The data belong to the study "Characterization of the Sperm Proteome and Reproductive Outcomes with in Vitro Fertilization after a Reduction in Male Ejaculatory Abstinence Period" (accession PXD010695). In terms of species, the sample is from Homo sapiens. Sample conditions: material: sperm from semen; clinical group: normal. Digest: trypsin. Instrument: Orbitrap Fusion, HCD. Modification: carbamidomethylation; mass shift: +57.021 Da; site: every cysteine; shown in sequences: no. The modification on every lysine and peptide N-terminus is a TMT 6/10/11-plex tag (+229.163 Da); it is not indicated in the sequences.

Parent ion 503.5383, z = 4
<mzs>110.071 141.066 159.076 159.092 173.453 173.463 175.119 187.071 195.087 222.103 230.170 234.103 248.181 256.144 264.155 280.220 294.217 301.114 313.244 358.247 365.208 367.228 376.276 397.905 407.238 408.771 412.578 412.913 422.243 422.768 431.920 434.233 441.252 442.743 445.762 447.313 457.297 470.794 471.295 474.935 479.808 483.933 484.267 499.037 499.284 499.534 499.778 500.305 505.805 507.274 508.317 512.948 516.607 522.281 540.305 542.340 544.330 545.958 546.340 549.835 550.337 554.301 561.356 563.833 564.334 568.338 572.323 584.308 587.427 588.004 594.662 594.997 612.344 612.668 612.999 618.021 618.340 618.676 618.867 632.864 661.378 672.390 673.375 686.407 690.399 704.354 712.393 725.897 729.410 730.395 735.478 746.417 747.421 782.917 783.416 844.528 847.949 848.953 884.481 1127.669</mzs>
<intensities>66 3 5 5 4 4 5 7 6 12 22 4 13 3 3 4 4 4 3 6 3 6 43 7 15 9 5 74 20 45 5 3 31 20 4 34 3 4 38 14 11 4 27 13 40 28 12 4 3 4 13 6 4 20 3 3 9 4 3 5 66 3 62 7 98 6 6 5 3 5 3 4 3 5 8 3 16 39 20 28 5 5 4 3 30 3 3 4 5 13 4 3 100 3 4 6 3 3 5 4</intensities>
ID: KQEPWHGENAK, 0.99
Modified residues: only the fixed ones
Theoretical neutral mass: 2010.1255 Da
Mass error: -0.7 ppm
Share of listed intensity explained: 64%
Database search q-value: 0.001
Protein: Semenogelin-1 (SEMG1, P04279)
Organism: Homo sapiens
Termini: one end was not made by the enzyme
Residues the ladder does not order: none
Annotation:
- 110.07: imm(H)
- 159.08: internal-GE-CO
- 159.09: imm(W)
- 187.07: internal-GE
- 195.09: internal-HG
- 230.17: tag ion
- 294.22: b1++
- 301.11: internal-GEN
- 358.25: b2++
- 365.21: y5-H2O++
- 376.28: y1
- 422.24: b6+++
- 422.77: b3++
- 434.23: y6-NH3++
- 441.25: b7+++
- 442.74: y6++
- 447.31: y2
- 471.30: b4++
- 484.27: b8+++
- 499.04: prec-H2O++++
- 499.28: prec-NH3++++
- 499.53: prec-NH3++++ iso1
- 522.28: b9+++
- 544.33: y3-NH3
- 545.96: b10+++
- 561.36: y3
- 564.33: b5++
- 584.31: y8++
- 587.43: b1
- 632.86: b6++
- 661.38: b7++
- 672.39: y4-H2O
- 673.38: y4-NH3
- 690.40: y4
- 725.90: b8++
- 729.41: y5-H2O
- 730.40: y5-NH3
- 747.42: y5
- 782.92: b9++
- 783.42: b9++ iso1
- 844.53: b3
- 884.48: y6
- 1127.67: b5